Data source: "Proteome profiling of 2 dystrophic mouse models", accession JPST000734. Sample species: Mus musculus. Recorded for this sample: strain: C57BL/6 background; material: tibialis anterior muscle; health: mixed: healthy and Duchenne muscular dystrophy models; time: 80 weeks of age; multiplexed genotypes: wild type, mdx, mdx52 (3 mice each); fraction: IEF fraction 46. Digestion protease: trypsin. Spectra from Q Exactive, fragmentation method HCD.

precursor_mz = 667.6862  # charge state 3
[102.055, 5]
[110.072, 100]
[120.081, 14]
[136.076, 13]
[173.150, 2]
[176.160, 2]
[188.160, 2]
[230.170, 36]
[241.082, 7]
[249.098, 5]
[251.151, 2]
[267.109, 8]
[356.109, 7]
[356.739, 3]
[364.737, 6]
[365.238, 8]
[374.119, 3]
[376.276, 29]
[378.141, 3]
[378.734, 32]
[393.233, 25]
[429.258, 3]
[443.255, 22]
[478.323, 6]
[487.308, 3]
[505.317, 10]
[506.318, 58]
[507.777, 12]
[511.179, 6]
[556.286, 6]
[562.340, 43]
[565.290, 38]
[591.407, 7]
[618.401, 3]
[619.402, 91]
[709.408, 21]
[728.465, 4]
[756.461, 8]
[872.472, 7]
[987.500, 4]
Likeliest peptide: [TMT6plex]-YLLHEEDYFGEK[TMT6plex] [0.99]
PTMs: a TMT 6/10/11-plex tag on the N-terminus and a TMT 6/10/11-plex tag on K12
Calculated monoisotopic mass: 2000.0297 Da
Precursor mass error: +3.5 ppm
Share of listed intensity explained: 95%
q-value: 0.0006
Protein: Dihydroxyacetone phosphate acyltransferase (Gnpat, P98192)
Residues the ladder does not order: none
Identified fragments: immonium E at 102.055 | immonium H at 110.072 | immonium F at 120.081 | immonium Y at 136.076 | tag ion at 230.170 | int HE-H2O at 249.098 | int LH at 251.151 | int HE at 267.109 | int EED-H2O at 356.109 | a1+ at 365.238 | int EED at 374.119 | y1+ at 376.276 | b4++ at 378.734 | b1+ at 393.233 | b5++ at 443.255 | a2+ at 478.323 | y2-H2O+ at 487.308 | y2+ at 505.317 | b2+ at 506.318 | b6++ at 507.777 | int HEED at 511.179 | b7-H2O++ at 556.286 | y3+ at 562.340 | b7++ at 565.290 | a3+ at 591.407 | b3+ at 619.402 | y4+ at 709.408 | a4+ at 728.465 | b4+ at 756.461 | y5+ at 872.472 | y6+ at 987.500